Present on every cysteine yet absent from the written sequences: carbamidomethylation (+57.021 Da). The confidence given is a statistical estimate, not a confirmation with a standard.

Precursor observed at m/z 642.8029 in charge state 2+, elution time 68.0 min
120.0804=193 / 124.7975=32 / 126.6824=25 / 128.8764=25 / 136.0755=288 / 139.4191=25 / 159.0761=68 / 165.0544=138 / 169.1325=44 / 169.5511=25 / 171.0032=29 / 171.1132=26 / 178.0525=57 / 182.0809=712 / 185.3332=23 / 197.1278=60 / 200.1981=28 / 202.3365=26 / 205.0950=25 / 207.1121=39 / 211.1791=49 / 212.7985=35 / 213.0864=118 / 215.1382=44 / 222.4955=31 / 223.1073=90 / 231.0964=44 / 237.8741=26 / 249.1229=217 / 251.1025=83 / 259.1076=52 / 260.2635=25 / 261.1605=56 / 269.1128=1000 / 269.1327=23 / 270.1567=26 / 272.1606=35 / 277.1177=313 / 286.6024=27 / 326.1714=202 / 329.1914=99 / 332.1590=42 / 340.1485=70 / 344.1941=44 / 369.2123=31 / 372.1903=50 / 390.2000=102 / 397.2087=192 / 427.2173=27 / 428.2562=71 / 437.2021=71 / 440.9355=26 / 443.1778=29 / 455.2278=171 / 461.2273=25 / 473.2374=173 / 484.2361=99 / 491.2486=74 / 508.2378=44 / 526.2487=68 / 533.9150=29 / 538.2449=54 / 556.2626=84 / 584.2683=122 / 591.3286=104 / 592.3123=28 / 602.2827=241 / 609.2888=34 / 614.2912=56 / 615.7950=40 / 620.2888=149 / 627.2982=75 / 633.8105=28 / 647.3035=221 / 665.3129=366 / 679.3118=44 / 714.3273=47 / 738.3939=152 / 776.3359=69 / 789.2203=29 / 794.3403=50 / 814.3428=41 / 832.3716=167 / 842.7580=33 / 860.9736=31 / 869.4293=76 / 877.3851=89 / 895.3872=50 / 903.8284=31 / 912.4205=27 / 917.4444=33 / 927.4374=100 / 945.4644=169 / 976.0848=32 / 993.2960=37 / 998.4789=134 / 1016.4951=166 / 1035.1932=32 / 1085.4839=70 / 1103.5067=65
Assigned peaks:
269.1128: y2+
182.0809: y1+
665.3129: y6+
277.1177: b2+
136.0755: imm(Y)
602.2827: b5-H2O+
647.3035: y6-H2O+
249.1229: a2+
326.1714: int PDL
120.0804: imm(F)
397.2087: int PDLA
473.2374: b4-H2O+
945.4644: b8+
832.3716: b7+
1016.4951: b9+
620.2888: b5+
998.4789: b9-H2O+
213.0864: int PD
390.2000: b3+
927.4374: b8-H2O+
484.2361: int PDLAS
877.3851: y8-H2O+
251.1025: y2-H2O+
491.2486: b4+
340.1485: y3+
776.3359: y7-H2O+
159.0761: int AS
1103.5067: b10+
197.1278: int LT-H2O
261.1605: int FL
259.1076: b2-H2O+
895.3872: y8+
372.1903: b3-H2O+
215.1382: int LT
231.0964: int TE
272.1606: int LAS
443.1778: int TEPD
Interpretation: EFLTEPDLASY
Confidence: secure, 99%
Mods: none; Calculated mass: 1283.5921 Da; Mass error: -0.7 ppm; Backbone bonds with an ion: 8 of 10; Protein match: Pre-mRNA-splicing factor ATP-dependent RNA helicase-like protein cdc28 (cdc28, Q10752); Protein positions: 523-533; Taxon: Schizosaccharomyces pombe

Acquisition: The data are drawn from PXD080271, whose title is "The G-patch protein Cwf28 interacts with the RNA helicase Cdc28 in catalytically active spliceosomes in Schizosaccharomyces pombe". Sample source (organism): Schizosaccharomyces pombe. The study asks which proteins associate with the essential fission yeast G-patch protein Cwf28, to place it within the spliceosome. Native Cwf28-containing complexes were isolated by tandem affinity purification from a TAP-tagged strain and identified by LC-MS/MS. Two biological replicates were each measured in technical duplicate, with no control pulldown. Sample conditions: strain: h- cwf28-TAP::KanMX4; genotype: Cwf28 C-terminally TAP-tagged; material: tandem affinity purification eluate from cells; treatment: bait: Cwf28-TAP; medium: YE + 5S, 32 °C; extract: tandem affinity purification, tryptic digest. The proteins were cleaved with trypsin. Measured on LTQ Orbitrap Elite (HCD).